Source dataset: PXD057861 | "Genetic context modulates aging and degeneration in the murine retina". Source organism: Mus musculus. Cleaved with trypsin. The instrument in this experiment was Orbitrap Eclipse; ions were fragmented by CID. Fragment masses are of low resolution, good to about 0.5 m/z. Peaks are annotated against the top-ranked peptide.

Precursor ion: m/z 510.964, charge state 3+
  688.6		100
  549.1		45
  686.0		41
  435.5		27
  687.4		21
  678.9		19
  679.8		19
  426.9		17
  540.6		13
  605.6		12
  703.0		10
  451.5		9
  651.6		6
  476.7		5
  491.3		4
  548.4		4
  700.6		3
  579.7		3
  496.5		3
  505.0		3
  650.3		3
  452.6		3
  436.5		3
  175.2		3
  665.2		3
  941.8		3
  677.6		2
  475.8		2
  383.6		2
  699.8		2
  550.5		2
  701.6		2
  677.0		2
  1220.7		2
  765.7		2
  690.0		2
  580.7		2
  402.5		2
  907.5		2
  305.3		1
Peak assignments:
* 451.5 = y(1)
* 550.5 = y(2)
* 476.7 = y(7)++
* 426.9 = b(5)++
* 491.3 = b(7)++
* 452.6 = y(1) M+1
Suggested sequence: (+304.21)-QFEGSAGVK(+304.21) (0.80)
Neutral mass: 1529.870 Da